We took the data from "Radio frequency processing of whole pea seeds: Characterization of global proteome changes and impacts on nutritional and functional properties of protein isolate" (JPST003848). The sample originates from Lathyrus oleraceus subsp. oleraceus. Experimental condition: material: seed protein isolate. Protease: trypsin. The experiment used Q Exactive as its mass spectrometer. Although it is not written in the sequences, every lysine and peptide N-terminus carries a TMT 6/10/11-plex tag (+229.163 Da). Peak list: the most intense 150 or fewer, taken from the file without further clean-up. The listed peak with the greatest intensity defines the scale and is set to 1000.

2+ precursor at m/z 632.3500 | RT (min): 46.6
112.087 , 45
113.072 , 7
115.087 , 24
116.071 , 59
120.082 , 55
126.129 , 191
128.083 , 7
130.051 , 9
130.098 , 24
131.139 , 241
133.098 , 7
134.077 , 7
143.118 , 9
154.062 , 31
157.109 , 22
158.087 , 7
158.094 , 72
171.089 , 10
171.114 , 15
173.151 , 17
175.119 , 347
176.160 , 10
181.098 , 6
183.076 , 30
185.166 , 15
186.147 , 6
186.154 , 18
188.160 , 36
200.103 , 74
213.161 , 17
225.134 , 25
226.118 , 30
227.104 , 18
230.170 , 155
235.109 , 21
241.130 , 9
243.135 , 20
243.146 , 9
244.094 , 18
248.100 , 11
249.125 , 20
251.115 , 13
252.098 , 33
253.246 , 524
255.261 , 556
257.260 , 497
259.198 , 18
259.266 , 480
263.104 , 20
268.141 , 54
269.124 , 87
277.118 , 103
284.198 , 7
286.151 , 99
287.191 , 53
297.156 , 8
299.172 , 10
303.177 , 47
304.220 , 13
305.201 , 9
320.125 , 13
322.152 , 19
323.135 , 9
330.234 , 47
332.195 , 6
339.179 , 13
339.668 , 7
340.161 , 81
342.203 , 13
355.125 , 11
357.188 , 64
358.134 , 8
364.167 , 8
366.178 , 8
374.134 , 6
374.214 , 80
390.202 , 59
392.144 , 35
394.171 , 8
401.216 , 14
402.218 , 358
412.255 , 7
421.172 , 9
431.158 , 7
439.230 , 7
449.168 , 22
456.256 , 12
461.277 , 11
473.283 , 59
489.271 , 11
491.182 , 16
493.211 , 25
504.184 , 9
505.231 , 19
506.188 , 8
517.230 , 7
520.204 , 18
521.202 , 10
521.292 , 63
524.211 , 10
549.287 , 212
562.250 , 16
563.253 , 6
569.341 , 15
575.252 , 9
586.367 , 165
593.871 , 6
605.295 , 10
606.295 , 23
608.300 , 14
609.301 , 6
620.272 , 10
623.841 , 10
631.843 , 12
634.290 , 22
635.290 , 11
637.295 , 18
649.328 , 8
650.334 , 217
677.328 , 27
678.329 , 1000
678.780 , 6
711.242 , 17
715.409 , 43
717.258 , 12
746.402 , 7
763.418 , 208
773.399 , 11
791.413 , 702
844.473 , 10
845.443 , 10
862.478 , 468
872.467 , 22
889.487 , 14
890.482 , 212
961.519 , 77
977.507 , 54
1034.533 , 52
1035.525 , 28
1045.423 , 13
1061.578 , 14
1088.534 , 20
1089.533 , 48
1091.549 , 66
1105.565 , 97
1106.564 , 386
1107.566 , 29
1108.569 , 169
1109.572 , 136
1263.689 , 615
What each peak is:
mz,ion
112.087,immonium R-NH3
120.082,immonium F
126.129,reporter
131.139,reporter
143.118,internal VA-CO
157.109,y_1-H2O
158.094,y_1-NH3
171.114,internal VA
175.119,y_1
185.166,internal LV-CO
200.103,internal AQ
213.161,internal LV
230.170,intact tag
235.109,internal DF-CO
243.135,internal EL
249.125,internal FE-CO
259.198,a_1
263.104,internal DF
277.118,internal FE
284.198,internal LVA
286.151,y_2-NH3
287.191,b_1
299.172,internal VAQ
303.177,y_2
342.203,internal ELV
357.188,y_3-NH3
374.134,internal DFE-H2O
374.214,y_3
390.202,internal FEL
392.144,internal DFE
402.218,b_2
412.255,internal LVAQ
456.256,y_4-NH3
473.283,y_4
489.271,internal FELV
505.231,internal DFEL
521.292,a_3
549.287,b_3
569.341,y_5-NH3
586.367,y_5
623.841,p-NH3(2+)
650.334,a_4
678.329,b_4
715.409,y_6
763.418,a_5
773.399,b_5-H2O
791.413,b_5
844.473,y_7-H2O
862.478,y_7
872.467,b_6-H2O
890.482,b_6
961.519,b_7
977.507,y_8
1263.689,p
Shortlist:
* GDFELVAQR (99%)
PTMs: only the fixed ones
Bonds covered: 8 of 8
Neutral mass: 1262.685 Da